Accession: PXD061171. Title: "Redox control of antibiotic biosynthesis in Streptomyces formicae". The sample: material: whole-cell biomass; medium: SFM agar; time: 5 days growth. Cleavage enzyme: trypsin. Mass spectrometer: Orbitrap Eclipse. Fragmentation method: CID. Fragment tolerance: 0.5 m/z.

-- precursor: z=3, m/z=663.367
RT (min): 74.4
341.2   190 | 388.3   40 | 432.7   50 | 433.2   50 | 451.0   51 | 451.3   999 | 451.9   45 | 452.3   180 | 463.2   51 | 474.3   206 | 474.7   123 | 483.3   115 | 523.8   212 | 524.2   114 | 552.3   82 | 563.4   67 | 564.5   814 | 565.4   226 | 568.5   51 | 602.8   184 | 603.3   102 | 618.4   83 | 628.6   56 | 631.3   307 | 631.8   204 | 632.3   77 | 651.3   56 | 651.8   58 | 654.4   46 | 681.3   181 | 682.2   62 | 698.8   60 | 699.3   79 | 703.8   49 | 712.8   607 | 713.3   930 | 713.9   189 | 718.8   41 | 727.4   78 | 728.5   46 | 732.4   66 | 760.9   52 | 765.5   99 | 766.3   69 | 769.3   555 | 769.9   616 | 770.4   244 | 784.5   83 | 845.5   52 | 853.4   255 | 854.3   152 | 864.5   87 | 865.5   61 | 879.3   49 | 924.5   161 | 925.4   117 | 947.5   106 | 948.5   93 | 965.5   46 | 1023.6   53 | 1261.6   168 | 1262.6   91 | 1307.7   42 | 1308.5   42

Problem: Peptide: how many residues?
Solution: Residues: 12.

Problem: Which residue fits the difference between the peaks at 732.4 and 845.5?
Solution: The residue matching the gap of 113.1 is leucine or isoleucine (L/I), residue mass 113.1.

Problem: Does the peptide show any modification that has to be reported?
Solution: Yes; a TMTpro tag on the N-terminus and a TMTpro tag on K12.

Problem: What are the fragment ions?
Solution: 451.3 is y1 | 563.4 is y7-H2O++ | 564.5 is y2 | 565.4 is y2 13C | 602.8 is b8++ | 631.3 is b9++ | 713.3 is b10++ | 727.4 is y3 | 728.5 is y3 13C | 732.4 is b4 | 769.3 is b11++ | 784.5 is y4 | 845.5 is b5 | 1261.6 is b9 | 1262.6 is b9 13C

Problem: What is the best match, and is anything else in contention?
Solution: {"(+304.21)-GQLELDDEGYLK(+304.21)": "very strong, 99%"}

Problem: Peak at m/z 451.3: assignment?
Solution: m/z 451.3 = y1; the last residue (K), charge 1+.

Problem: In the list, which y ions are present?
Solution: y1, y2, y3 and y4.

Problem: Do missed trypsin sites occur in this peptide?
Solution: None present.